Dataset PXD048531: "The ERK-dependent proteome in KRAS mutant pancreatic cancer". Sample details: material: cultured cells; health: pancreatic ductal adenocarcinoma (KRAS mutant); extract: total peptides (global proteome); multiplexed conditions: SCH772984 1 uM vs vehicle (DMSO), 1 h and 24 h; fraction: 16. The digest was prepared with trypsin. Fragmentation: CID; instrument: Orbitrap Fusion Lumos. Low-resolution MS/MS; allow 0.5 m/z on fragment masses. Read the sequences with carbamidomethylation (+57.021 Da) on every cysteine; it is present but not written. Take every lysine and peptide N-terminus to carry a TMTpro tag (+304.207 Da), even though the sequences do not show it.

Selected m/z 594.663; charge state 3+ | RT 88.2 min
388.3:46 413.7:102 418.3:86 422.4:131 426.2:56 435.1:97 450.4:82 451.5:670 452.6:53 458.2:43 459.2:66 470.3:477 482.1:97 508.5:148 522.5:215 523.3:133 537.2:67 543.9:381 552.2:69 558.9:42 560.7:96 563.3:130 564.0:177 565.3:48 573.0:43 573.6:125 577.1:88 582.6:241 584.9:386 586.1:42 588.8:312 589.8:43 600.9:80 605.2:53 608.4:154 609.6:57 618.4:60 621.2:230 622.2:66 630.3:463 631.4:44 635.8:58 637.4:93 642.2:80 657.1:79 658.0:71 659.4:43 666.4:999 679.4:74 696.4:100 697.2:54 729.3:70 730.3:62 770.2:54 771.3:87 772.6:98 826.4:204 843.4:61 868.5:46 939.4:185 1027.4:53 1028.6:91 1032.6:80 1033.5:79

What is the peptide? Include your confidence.
ALESYAFNMK
Estimated probability: 99%

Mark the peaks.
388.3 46 ?
413.7 102 ?
418.3 86 ?
422.4 131 y4++
426.2 56 ?
435.1 97 b5++
450.4 82 ?
451.5 670 y1+
452.6 53 y1+ M+1
458.2 43 ?
459.2 66 ?
470.3 477 b6++
482.1 97 ?
508.5 148 ?
522.5 215 ?
523.3 133 ?
537.2 67 ?
543.9 381 b7++
552.2 69 ?
558.9 42 ?
560.7 96 ?
563.3 130 ?
564.0 177 ?
565.3 48 ?
573.0 43 ?
573.6 125 ?
577.1 88 ?
582.6 241 y2+
584.9 386 ?
586.1 42 ?
588.8 312 parent-H2O+++
589.8 43 ?
600.9 80 b8++
605.2 53 ?
608.4 154 ?
609.6 57 ?
618.4 60 b3+
621.2 230 ?
622.2 66 ?
630.3 463 ?
631.4 44 ?
635.8 58 ?
637.4 93 ?
642.2 80 ?
657.1 79 ?
658.0 71 ?
659.4 43 ?
666.4 999 b9++
679.4 74 ?
696.4 100 y3+
697.2 54 y3+ M+1
729.3 70 ?
730.3 62 ?
770.2 54 ?
771.3 87 ?
772.6 98 ?
826.4 204 ?
843.4 61 y4+
868.5 46 b5+
939.4 185 b6+
1027.4 53 ?
1028.6 91 ?
1032.6 80 ?
1033.5 79 ?

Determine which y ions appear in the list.
y1, y2, y3 and y4.